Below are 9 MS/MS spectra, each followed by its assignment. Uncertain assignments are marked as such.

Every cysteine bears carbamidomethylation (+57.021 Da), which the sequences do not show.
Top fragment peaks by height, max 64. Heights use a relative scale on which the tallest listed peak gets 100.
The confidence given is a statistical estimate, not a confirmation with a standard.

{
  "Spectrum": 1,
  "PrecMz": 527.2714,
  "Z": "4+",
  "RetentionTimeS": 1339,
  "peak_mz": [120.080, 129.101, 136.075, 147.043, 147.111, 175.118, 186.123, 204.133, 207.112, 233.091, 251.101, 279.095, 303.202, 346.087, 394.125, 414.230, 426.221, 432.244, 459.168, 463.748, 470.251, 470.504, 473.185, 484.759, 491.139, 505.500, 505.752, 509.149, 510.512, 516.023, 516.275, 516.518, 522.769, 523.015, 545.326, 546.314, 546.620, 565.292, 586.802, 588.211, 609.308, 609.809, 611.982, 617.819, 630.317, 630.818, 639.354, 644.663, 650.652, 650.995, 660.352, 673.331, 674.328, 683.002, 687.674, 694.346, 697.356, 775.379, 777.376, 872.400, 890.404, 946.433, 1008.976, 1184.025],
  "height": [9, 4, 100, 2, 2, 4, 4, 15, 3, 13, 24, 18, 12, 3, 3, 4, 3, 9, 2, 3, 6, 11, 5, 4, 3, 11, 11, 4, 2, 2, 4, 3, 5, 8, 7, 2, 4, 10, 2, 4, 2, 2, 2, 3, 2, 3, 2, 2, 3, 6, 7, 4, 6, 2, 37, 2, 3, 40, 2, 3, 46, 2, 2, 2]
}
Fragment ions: no ion series assigned
Proposed peptide: not identified

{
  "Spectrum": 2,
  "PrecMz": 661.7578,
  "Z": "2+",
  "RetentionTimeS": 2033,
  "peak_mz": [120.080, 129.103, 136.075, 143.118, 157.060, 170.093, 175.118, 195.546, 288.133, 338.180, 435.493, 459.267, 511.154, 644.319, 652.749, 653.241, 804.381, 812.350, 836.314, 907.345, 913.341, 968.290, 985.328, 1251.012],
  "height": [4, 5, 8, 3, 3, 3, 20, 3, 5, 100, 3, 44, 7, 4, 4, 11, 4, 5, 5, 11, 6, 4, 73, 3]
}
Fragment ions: no ion series assigned
Proposed peptide: unassigned

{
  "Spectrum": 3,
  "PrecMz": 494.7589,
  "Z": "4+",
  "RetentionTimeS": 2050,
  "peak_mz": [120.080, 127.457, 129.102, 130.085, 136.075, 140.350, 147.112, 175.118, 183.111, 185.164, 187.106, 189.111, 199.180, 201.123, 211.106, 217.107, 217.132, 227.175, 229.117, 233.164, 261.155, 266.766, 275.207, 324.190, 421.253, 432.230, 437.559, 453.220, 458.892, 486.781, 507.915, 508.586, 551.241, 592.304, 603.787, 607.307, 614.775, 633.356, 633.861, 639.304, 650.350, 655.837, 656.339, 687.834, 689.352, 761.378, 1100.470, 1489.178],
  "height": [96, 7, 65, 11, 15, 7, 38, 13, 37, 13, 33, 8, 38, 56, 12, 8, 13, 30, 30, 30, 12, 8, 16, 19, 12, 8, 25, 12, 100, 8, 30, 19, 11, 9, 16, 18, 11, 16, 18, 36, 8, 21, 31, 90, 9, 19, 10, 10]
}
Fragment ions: Imm-F (120.080), y1-H2O (129.102), y1-NH3 (130.085), y1 (147.112), internal LL-CO (199.180), a2 (201.123), b2-H2O (211.106), internal LL (227.175), b2 (229.117), y2 (275.207), b3-H2O (324.190), y12³⁺ (458.892), y13³⁺ (507.915), y10²⁺ (603.787), y11-CH4SO²⁺ (607.307), y11²⁺ (639.304), y12-CH4SO²⁺ (655.837), y12-CH4SO²⁺+i (656.339), y12²⁺ (687.834), y13²⁺ (761.378)
Proposed peptide: EVLLFPAM[+15.9949]RPEDGTEKK (prob. 0.98)

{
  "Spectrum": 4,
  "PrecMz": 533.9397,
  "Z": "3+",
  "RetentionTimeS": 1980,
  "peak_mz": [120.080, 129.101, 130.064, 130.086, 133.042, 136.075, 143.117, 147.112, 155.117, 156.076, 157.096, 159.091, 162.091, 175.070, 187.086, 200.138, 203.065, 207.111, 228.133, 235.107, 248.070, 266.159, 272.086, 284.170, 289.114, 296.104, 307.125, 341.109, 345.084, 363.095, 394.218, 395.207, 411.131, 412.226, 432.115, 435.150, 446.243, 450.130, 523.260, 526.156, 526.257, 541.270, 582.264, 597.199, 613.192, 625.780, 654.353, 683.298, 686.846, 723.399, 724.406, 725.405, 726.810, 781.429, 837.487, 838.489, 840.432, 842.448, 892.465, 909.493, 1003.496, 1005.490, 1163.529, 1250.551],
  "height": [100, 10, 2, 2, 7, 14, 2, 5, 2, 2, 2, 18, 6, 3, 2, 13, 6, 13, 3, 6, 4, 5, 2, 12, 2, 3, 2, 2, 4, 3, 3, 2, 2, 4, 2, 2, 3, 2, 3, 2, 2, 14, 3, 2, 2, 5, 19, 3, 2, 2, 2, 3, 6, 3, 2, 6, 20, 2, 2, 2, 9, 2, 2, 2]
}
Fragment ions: no ion series assigned
Proposed peptide: no confident match

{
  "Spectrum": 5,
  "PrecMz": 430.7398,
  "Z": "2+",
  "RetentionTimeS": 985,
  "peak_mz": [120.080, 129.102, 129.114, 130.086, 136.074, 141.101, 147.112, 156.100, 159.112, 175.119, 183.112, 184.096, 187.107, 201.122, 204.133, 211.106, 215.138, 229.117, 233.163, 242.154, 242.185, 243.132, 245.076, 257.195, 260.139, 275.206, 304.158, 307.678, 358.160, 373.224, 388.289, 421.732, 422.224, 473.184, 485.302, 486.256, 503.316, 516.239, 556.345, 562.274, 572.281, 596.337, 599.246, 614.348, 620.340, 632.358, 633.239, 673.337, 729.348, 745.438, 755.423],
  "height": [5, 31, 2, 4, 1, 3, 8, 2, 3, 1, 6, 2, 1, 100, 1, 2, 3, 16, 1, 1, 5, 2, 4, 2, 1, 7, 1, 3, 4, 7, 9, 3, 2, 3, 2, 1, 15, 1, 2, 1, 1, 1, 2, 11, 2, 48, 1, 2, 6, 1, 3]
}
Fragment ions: y1-H2O (129.102), y1-NH3 (130.086), y1 (147.112), a2 (201.122), b2-H2O (211.106), internal LE-CO (215.138), b2 (229.117), internal LK (242.185), internal LE (243.132), internal ED (245.076), y2-H2O (257.195), y2 (275.206), y5-H2O²⁺ (307.678), b3 (358.160), y6²⁺ (373.224), y3 (388.289), p-H2O²⁺ (421.732), p-NH3²⁺ (422.224), b4 (473.184), y4-H2O (485.302), internal EDLK (486.256), y4 (503.316), y5-H2O (614.348), y5 (632.358), y6 (745.438)
Proposed peptide: DLEDLKK (prob. 0.95)

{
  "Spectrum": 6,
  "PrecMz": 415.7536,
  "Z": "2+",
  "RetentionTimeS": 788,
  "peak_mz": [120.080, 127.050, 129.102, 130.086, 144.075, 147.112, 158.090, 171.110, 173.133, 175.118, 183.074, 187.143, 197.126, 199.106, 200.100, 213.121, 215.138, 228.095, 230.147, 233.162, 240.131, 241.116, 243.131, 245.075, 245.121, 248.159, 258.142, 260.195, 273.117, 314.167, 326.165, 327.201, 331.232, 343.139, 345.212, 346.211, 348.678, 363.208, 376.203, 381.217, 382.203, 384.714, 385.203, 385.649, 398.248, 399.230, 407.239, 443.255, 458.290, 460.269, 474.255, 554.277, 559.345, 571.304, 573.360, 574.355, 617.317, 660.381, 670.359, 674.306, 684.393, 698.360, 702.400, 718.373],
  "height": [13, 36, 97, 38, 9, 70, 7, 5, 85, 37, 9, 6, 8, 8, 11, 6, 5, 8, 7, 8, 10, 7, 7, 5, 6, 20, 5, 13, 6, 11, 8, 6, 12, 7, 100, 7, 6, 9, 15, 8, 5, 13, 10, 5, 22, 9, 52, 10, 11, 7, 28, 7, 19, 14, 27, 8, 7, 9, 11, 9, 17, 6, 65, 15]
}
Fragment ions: y1-H2O (129.102), y1-NH3 (130.086), y1 (147.112), a2 (230.147), b2-H2O (240.131), b2-NH3 (241.116), b2 (258.142), y2 (260.195), internal LEA (314.167), y3 (331.232), p-NH3²⁺ (407.239), y4-NH3 (443.255), y4 (460.269), b5-NH3 (554.277), b5 (571.304), y5 (573.360), b6 (684.393), y6 (702.400)
Proposed peptide: KELEALK (prob. 0.95)

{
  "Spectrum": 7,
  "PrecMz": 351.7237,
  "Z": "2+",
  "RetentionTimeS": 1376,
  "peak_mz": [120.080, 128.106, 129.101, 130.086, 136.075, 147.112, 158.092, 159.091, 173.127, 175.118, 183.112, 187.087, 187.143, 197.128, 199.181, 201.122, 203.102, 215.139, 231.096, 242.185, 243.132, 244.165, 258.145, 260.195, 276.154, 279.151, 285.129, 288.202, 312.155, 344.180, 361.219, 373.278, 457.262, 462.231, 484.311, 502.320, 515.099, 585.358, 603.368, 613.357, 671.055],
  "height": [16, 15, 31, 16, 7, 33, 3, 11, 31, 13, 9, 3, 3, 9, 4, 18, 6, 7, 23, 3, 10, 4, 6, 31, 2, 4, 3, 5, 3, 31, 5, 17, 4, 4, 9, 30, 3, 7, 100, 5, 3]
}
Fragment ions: no ion series assigned
Proposed peptide: not identified

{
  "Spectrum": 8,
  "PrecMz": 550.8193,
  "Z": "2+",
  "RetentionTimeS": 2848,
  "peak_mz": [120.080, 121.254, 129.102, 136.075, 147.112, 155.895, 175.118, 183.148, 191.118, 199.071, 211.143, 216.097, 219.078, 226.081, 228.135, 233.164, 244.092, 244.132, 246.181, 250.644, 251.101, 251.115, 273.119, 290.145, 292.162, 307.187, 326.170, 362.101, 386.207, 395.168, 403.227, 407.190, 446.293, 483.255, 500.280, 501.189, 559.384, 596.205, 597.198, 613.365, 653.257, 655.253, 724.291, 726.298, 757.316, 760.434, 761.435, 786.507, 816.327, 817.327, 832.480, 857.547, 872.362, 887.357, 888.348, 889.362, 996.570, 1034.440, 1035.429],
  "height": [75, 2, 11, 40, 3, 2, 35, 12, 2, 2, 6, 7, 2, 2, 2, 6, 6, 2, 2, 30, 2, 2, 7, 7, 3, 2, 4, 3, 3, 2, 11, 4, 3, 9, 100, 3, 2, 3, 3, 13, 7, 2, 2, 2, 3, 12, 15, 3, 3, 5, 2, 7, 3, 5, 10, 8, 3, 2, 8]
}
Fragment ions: y1-H2O (129.102), y1 (147.112), a2 (216.097), b2-H2O (226.081), b2 (244.092), y2 (246.181), y4 (446.293), y5 (559.384), y7 (786.507), y8 (857.547)
Proposed peptide: NEANLLSLVK (prob. 0.75)

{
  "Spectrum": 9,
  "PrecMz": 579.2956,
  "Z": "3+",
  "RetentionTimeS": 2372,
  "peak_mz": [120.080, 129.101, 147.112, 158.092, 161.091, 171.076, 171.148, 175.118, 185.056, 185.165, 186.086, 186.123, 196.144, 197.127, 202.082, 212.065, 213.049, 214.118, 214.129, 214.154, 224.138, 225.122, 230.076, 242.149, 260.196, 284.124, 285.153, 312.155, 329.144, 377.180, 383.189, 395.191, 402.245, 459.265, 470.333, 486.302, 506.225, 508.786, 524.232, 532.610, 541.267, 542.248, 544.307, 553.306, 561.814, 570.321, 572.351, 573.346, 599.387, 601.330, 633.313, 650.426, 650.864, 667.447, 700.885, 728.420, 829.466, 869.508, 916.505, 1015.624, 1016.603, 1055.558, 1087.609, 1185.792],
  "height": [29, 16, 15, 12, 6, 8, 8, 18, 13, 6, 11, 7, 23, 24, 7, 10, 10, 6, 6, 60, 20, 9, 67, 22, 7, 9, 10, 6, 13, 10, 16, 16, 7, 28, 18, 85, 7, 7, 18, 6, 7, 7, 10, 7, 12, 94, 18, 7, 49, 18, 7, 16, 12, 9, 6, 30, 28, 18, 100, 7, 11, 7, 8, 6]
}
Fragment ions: no ion series assigned
Proposed peptide: not identified

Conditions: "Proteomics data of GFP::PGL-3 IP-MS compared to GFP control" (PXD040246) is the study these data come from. The sample under study is from Caenorhabditis elegans. Sample conditions: material: embryos; treatment: heat stress (26 °C); extract: GFP-Trap immunoprecipitation. Digestion protease: trypsin. Tandem mass spectra were obtained on Orbitrap Exploris 480 by means of HCD fragmentation.